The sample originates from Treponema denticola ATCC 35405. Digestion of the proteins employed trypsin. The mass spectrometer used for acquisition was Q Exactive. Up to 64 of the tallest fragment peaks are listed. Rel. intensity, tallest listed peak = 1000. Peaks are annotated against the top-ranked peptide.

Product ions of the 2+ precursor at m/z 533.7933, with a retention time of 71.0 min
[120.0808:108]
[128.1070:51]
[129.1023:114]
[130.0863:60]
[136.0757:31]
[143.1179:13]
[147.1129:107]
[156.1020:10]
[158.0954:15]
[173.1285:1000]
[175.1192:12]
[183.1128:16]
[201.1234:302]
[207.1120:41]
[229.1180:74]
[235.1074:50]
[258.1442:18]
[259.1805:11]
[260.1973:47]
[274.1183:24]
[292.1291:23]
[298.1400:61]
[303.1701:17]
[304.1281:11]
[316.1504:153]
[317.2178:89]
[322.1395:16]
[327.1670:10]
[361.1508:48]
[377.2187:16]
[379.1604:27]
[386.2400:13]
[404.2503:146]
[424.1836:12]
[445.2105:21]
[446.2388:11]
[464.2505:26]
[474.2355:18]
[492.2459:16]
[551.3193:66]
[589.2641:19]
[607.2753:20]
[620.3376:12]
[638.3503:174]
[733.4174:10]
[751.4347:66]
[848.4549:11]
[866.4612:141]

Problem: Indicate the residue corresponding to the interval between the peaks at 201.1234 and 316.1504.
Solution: With a residue mass of 115.0269, aspartate (D) matches the gap of 115.0270.

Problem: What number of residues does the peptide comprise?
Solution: 10 amino acid residues.

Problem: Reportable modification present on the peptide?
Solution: No, none to report.

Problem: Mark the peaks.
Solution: 147.1129 y1, 260.1973 y2, 317.2178 y3, 404.2503 y4, 551.3193 y5, 638.3503 y6, 751.4347 y7, 866.4612 y8, 201.1234 b2, 316.1504 b3, 129.1023 y1-H2O, 130.0863 y1-NH3, 386.2400 y4-H2O, 620.3376 y6-H2O, 733.4174 y7-H2O, 848.4549 y8-H2O, 183.1128 b2-H2O, 298.1400 b3-H2O, 173.1285 a2, 207.1120 internal SF-CO, 229.1180 internal LD, 235.1074 internal SF, 258.1442 internal SGL, 274.1183 internal FSG-H2O, 292.1291 internal FSG, 304.1281 internal SFS-H2O, 322.1395 internal SFS, 379.1604 internal SFSG, 120.0808 immonium F

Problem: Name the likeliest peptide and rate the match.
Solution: SLDISFSGLK (99%)

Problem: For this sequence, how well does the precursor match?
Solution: Error +1.3 ppm vs. calculated m/z 533.7926.

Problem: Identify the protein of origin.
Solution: Lipoprotein, putative (TDE_1110, Q73NP2), residues 154 to 163.

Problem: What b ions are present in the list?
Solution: b2 and b3.